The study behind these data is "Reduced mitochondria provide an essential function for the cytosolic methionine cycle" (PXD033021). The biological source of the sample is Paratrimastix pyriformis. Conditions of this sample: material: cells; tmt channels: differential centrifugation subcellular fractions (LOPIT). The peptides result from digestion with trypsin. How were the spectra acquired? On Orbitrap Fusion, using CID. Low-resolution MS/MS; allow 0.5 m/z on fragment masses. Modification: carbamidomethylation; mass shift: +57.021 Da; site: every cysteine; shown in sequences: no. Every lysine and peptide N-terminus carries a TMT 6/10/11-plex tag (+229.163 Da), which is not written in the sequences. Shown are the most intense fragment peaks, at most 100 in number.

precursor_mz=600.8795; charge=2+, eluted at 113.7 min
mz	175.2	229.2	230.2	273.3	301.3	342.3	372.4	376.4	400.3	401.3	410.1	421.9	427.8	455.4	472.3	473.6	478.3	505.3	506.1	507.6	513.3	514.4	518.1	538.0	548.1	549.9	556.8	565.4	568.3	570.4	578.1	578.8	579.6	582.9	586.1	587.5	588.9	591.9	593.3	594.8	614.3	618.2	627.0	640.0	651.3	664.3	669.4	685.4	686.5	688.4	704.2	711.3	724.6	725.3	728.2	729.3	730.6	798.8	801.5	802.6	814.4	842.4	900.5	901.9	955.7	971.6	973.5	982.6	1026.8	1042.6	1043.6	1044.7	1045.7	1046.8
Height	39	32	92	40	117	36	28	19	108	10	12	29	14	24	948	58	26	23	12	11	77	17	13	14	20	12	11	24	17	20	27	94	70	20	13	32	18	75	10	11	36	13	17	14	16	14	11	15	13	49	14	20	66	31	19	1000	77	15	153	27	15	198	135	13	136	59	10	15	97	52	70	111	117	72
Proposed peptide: AVLTDILAR [almost certain]
PTMs: only the fixed ones; Elemental formula: C51[13C]4H98N13[15N]O15; Calculated monoisotopic mass: 1199.7441 Da; Precursor mass error: +0.3 ppm; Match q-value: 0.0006; Source protein: EIF5-mimic protein (PAPYR_8504, A0ABQ8UFZ7); Species: Paratrimastix pyriformis; Measured neutral mass: 1199.744 Da
Assignments:
  175.2 y1
  229.2 y2-NH3
  273.3 a1
  301.3 b1
  372.4 a2
  400.3 b2
  401.3 b2 13C
  472.3 y4
  513.3 b3
  514.4 b3 13C
  570.4 y5-NH3
  587.5 y5
  591.9 precursor-H2O^2
  614.3 b4
  688.4 y6
  711.3 b5-H2O
  729.3 b5
  801.5 y7
  802.6 y7 13C
  842.4 b6
  900.5 y8
  955.7 b7
  1026.8 b8